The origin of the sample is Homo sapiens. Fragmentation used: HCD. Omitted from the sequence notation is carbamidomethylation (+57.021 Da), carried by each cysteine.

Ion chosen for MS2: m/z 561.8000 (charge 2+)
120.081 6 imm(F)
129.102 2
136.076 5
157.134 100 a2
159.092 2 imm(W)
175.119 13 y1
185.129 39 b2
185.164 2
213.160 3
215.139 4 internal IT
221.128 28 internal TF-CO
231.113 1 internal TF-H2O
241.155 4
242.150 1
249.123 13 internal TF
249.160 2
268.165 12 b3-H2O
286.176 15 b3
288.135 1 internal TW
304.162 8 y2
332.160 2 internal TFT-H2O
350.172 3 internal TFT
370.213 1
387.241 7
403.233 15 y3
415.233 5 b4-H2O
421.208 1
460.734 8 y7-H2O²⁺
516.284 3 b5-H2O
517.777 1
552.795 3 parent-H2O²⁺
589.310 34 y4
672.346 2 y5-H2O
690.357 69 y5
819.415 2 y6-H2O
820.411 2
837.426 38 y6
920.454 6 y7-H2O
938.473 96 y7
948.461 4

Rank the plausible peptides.
AITFTWVER (confidence 99%)

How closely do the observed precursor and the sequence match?
Error in ppm: -1.3 (calculated m/z 561.8007).

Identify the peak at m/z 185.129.
Ion b2 is the peak at m/z 185.129: the first 2 residues (AI), charge 1+.

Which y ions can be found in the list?
y1, y2, y3, y4, y5, y6 and y7.

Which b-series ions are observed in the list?
b2 and b3.